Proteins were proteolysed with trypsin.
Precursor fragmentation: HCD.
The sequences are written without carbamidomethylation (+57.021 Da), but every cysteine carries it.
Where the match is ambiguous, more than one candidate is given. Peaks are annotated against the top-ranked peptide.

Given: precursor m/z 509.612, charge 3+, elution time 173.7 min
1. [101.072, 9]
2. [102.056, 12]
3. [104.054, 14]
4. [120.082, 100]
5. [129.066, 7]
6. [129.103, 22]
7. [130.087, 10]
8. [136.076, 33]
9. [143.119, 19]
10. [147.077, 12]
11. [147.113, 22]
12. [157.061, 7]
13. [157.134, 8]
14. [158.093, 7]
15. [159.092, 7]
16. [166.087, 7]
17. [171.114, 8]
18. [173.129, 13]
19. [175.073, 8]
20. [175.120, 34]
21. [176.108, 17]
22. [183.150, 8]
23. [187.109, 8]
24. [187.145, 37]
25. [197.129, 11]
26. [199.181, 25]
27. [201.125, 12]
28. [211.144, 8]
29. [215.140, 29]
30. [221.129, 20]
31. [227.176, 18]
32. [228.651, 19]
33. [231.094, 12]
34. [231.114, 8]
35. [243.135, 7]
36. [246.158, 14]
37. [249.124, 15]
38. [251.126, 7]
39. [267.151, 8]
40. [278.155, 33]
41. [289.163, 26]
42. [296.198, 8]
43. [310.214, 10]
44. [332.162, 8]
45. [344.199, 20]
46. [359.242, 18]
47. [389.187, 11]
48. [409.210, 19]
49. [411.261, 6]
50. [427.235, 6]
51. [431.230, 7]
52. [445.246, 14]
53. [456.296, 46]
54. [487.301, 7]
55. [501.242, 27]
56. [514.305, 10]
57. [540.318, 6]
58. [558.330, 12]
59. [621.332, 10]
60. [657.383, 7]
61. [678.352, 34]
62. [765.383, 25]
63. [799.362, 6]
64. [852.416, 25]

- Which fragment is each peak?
  y1 (147.113) | y2 (278.155) | y5 (621.332) | y6 (678.352) | y7 (765.383) | y8 (852.416) | b2 (249.124) | y1-H2O (129.103) | y1-NH3 (130.087) | y3-H2O (389.187) | b2-H2O (231.114) | b3-H2O (344.199) | b5-H2O (558.330) | a2 (221.129) | immonium E (102.056) | immonium M (104.054) | immonium F (120.082)

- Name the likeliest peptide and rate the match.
  1) FTLLTVSSGITEMK - 99%

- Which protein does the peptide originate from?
  Brefeldin A-inhibited guanine nucleotide-exchange protein 1 (ARFGEF1, Q9Y6D6), residues 1006 to 1019.

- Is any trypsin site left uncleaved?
  Zero.

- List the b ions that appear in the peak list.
  b2.

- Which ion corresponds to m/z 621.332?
  The signal at m/z 621.332 is annotated y5: the last 5 residues (ITEMK), charge 1+.